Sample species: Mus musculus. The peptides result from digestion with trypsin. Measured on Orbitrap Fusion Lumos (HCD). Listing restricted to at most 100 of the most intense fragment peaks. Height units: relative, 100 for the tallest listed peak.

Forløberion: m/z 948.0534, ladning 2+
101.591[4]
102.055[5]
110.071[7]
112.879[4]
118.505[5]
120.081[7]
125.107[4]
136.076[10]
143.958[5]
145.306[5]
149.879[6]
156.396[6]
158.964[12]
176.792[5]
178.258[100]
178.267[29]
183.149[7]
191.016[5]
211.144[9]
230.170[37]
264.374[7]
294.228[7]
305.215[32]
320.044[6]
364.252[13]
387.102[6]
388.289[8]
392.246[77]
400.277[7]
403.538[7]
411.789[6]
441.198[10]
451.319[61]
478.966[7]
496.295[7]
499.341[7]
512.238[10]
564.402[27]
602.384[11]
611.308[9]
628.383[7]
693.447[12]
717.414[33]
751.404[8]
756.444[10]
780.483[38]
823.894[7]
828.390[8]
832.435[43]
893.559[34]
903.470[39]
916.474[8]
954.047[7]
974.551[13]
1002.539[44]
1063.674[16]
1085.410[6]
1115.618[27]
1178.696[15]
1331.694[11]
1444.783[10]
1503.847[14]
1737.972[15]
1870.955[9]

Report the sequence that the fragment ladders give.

At charge 2+, a precursor m/z of 948.0534 gives a neutral mass of 1894.092 Da.

From a start of water plus a proton (19.018), the y ions read from the C-terminal end:
y1 451.319: +432.301 = K(+304.21)
y2 564.402: +113.083 = L/I
y3 693.447: +129.045 = E
y4 780.483: +87.036 = S
y5 893.559: +113.076 = L/I
y7 1063.674: +170.115 = maybe A + V, or G + L/I; order not shown
y8 1178.696: +115.022 = D
y 1503.847: +325.151 = a gap that this step does not resolve
Step from the last y ion to MH+: 391.25 = S with the terminal +304.21

Stepping through the b ions from the N-terminus, beginning from a proton (1.007):
b1 392.246: +391.239 = S with the terminal +304.21
b3 602.384: +210.138 = maybe L/I + P; order not shown
b4 717.414: +115.030 = D
b5 832.435: +115.021 = D
b6 903.470: +71.035 = A
b7 1002.539: +99.069 = V
b8 1115.618: +113.079 = L/I
b10 1331.694: +216.076 = maybe D + T, or E + S; order not shown
b11 1444.783: +113.089 = L/I
Beyond the last b ion, up to the whole peptide (MH+, less water): 432.31 = K(+304.21)

From these steps alone: [+304.2071]-S<210.138>DDAVLSELK[+304.2071]. L stands for leucine or isoleucine, which have the same mass.

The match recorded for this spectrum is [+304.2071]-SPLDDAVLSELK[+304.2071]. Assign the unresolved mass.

PL accounts for the 210.138 gap (calc. 210.137).
Its calculated mass is 1894.091 Da, and the precursor gives 1894.092.

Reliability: 99%
Explained peaks: [(102.055, "immonium E"), (183.149, "int. PL-CO"), (211.144, "int. PL"), (305.215, "tag ion"), (364.252, "a1"), (392.246, "b1"), (441.198, "int. PLDD"), (451.319, "y1"), (564.402, "y2"), (602.384, "b3"), (693.447, "y3"), (717.414, "b4"), (780.483, "y4"), (832.435, "b5"), (893.559, "y5"), (903.470, "b6"), (974.551, "a7"), (1002.539, "b7"), (1063.674, "y7"), (1115.618, "b8"), (1178.696, "y8"), (1331.694, "b10"), (1444.783, "b11"), (1503.847, "y11")]